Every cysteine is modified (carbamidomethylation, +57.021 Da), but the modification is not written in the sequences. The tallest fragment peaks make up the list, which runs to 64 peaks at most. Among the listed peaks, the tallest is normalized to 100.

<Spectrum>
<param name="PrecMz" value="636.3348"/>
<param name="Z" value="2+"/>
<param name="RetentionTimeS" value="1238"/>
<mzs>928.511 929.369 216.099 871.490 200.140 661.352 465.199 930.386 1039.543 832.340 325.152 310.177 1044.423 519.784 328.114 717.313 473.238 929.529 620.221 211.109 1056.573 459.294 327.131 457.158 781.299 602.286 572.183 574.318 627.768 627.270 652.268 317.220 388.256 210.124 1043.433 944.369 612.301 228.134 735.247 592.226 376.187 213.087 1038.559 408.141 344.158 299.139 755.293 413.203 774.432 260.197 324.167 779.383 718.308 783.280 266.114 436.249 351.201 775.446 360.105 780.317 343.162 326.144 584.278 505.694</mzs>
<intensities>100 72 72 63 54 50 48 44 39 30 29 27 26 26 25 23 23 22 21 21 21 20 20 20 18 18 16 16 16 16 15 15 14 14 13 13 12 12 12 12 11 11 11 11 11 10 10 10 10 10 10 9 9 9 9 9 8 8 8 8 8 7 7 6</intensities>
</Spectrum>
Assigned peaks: 216.099 (b_2+) | 260.197 (y_2+) | 317.220 (y_3+) | 326.144 (b_3-H2O+) | 327.131 (b_3-NH3+) | 344.158 (b_3+) | 388.256 (y_4+) | 413.203 (internal PLSD) | 436.249 (y_9++) | 459.294 (y_5+) | 519.784 (y_11-H2O++) | 574.318 (y_6+) | 661.352 (y_7+) | 774.432 (y_8+) | 871.490 (y_9+) | 928.511 (y_10+) | 1038.559 (y_11-H2O+) | 1039.543 (y_11-NH3+) | 1056.573 (y_11+)
Possible identities:
  SQQGPLSDAAGIK (0.99)
Mods: none
Calculated mass: 1270.6517 Da
Share of listed intensity explained: 39%
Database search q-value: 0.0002
Further peaks fit a co-eluting peptide: QVDPDDEYYK/2 at m/z 636.28, with 228.134 (b_2+) | 310.177 (y_2+) | 343.162 (b_3+) | 473.238 (y_3+) | 602.286 (y_4+) | 717.313 (y_5+) | 832.340 (y_6+) | 1044.423 (y_8+)

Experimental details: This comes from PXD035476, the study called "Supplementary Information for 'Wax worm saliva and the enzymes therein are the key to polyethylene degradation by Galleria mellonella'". The sample analysed here came from Galleria mellonella. Saliva diluted in Tris-Cl/NaCl/DTT/glycerol buffer; tryptic peptides separated on Easy-nLC 1000 with PepMap C18 (15 cm), 60 min gradient; Q Exactive HF, data-dependent top-15 HCD, positive mode; Sequest/Proteome Discoverer search. Proteolysis: trypsin. Analysis was carried out on Q Exactive HF.